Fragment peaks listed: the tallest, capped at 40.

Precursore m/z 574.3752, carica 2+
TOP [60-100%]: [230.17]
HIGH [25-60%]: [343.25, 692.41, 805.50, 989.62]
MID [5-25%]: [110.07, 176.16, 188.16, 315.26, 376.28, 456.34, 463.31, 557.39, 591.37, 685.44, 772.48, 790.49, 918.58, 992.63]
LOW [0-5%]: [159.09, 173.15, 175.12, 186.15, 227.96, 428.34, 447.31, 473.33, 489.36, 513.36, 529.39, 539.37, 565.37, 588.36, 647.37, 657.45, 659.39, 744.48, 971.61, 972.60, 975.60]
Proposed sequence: (+229.16)-LSSAAIK(+229.16) 60% / (+229.16)-IGSTIAK(+229.16) 30%
Neutral mass: 1146.736 Da
Ion assignments under the best match: cleaved tag = 230.17 | a1 = 315.26 | b1 = 343.25 | y1 = 376.28 | y2 = 489.36 | parent-H2O++ = 565.37 | b4 = 588.36 | b5 = 659.39 | a6 = 744.48 | b6 = 772.48 | y6 = 805.50

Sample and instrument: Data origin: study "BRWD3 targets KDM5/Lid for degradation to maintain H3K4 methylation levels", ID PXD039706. Species of origin: Drosophila melanogaster. Sample conditions: material: embryos; time: 18-24 h after egg laying; extract: anti-HA immunoprecipitation; mixed conditions: BRWD3-HA IP and Oregon-R control IP, 3 replicates each. Enzyme used for proteolysis: trypsin. Instrument: Orbitrap Fusion (fragmentation by HCD).